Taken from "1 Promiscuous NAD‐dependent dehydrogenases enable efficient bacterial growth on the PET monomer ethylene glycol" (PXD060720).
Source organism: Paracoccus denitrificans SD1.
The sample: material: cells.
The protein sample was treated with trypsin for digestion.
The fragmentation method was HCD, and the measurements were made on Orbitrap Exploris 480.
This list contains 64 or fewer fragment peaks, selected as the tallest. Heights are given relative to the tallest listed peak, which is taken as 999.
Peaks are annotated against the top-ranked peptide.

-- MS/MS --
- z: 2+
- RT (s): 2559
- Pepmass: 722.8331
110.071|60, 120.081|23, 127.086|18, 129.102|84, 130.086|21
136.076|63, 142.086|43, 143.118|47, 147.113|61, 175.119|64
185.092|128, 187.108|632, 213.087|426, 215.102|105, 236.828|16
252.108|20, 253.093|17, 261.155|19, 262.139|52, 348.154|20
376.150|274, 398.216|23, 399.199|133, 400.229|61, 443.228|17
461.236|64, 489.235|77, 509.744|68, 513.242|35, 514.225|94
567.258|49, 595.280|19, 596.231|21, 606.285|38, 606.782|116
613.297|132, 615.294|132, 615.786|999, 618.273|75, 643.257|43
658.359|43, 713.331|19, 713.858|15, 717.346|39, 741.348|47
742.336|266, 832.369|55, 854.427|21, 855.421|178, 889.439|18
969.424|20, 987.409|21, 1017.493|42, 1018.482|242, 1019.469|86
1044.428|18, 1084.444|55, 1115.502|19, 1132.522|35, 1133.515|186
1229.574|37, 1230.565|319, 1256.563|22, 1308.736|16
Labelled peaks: 615.79 y10++; 187.11 a2; 213.09 int. PD; 1230.57 y10; 376.15 int. PDY; 742.34 y6; 1018.48 y8; 1133.52 y9; 855.42 y7; 399.20 y3; 613.30 y5; 185.09 int. PD-CO; 606.78 y10-H2O++; 215.10 b2; 514.23 y4; 129.10 y1-H2O; 489.24 int. PDYL; 618.27 int. PDYLE; 509.74 y8++; 136.08 imm(Y); 147.11 y1; 110.07 imm(H); 832.37 b7; 262.14 y2; 567.26 y9++; 717.35 int. PDYLEV; 130.09 y1-NH3; 595.28 y5-H2O; 1115.50 y9-H2O; 253.09 int. DH
Candidate: DVPDYLEVDHN[Deamidated]K, probability 0.98
Theoretical neutral mass: 1443.6518 Da
Mass error: -0.1 ppm
Explained intensity: 80%
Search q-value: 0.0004
Protein: Small ribosomal subunit protein uS4 (rpsD, A1BA23)
Location: 163-174
Measured neutral mass: 1443.652 Da
Residues whose order the peaks leave open: D1-V2